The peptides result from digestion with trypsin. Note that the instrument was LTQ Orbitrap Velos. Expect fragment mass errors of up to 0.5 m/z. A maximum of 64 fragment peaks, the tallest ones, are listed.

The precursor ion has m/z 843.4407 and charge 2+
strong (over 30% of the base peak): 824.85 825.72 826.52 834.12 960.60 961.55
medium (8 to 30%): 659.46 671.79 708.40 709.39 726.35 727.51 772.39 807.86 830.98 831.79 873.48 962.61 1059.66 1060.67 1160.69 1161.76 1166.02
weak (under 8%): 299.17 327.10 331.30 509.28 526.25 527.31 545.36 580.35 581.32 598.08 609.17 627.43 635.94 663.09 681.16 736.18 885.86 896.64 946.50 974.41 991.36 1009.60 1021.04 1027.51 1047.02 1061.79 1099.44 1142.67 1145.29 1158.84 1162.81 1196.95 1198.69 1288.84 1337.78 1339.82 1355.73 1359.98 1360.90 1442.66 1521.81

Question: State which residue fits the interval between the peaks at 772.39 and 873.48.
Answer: The distance between the peaks is 101.09, which fits the residue mass of threonine (T), 101.05.

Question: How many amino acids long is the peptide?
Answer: A total of 15 residues.

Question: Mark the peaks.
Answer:
mz,ion
299.17,a2
327.10,b2
331.30,y3
509.28,b4-NH3
526.25,b4
545.36,y5
627.43,b5
659.46,y6
708.40,b6-H2O
726.35,b6
727.51,b6 isotope
772.39,y7
834.12,prec-H2O 2+
873.48,y8
960.60,y9
961.55,y9 isotope
1009.60,b9-H2O
1027.51,b9
1059.66,y10
1060.67,y10 isotope
1142.67,y11-H2O
1160.69,y11
1161.76,y11 isotope
1288.84,y12
1337.78,b12-H2O
1355.73,b12
1521.81,b14-H2O

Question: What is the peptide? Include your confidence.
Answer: YYAQTVSTLNDVLAK
Estimated confidence: 0.99
Other contenders: none

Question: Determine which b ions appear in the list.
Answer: b2, b4, b5, b6, b9 and b12.

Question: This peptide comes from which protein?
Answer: Uncharacterized protein (D5086_007936, A0ACC4CE90), residues 218 to 232 (not unique: other genes encoding it, 1).

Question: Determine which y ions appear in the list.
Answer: y3, y5, y6, y7, y8, y9, y10, y11 and y12.